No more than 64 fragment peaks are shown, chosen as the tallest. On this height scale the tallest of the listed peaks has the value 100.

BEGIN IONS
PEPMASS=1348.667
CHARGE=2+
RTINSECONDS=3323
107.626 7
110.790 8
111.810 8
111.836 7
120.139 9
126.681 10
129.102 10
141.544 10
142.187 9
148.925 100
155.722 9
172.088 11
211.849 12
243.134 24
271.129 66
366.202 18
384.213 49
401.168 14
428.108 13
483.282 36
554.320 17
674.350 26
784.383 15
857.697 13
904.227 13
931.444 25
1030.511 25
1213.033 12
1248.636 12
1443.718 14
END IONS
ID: (ac)-DIIVADDIINENGEIVEQGEQGGVK (confidence 40%)
Neutral mass: 2695.319 Da
What each peak is: 129.102 y1-H2O+, 243.134 a2+, 271.129 b2+, 366.202 b3-H2O+, 384.213 b3+, 401.168 internal-VADD, 483.282 b4+, 554.320 b5+, 674.350 y7+, 784.383 b7+, 931.444 y9+, 1030.511 y10+, 1443.718 y14+

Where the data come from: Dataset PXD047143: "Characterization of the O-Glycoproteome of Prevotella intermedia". The analysed material came from Prevotella intermedia ATCC 25611 = DSM 20706. Experimental condition: strain: ATCC 25611. Protein digestion was performed with trypsin. The data come from Orbitrap Fusion Lumos.